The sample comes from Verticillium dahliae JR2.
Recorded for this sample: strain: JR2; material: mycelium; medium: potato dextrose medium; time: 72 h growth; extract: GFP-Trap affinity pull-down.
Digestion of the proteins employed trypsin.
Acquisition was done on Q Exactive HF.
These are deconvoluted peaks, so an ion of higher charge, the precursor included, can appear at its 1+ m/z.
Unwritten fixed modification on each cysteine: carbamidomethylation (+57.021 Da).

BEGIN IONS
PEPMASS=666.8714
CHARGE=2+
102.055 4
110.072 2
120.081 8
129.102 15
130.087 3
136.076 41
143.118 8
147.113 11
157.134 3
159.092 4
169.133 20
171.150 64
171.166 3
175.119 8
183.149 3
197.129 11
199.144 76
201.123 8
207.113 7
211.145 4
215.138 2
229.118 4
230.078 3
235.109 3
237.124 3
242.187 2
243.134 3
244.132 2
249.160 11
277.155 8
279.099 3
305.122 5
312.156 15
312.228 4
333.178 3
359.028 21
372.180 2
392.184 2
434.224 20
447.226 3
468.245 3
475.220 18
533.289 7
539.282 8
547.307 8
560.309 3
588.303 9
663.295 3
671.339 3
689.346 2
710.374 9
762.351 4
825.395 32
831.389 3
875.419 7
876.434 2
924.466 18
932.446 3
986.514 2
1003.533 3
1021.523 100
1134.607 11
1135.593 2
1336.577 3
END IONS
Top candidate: VVLPVDYITADK, 99%
Modifications: none | Precursor mass error: -4.1 ppm | Share of listed intensity explained: 76% | Bonds covered: 9 of 11 | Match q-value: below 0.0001 | Neutral mass: 1331.728 Da | Residues whose order the peaks leave open: A10-D11
Ions assigned: 129.10 y1-H2O | 130.09 y1-NH3 | 136.08 immonium Y | 147.11 y1 | 169.13 internal PV-CO | 171.15 a2 | 183.15 internal LP-CO | 197.13 internal PV | 199.14 b2 | 211.15 internal LP | 215.14 internal IT | 244.13 y2-H2O | 249.16 internal YI-CO | 277.16 internal YI | 279.10 internal DY | 312.16 internal PVD | 312.23 b3 | 333.18 y3 | 392.18 internal DYI | 434.22 y4 | 475.22 internal PVDY | 547.31 y5 | 588.30 internal PVDYI | 710.37 y6 | 825.40 y7 | 924.47 y8 | 1021.52 y9 | 1134.61 y10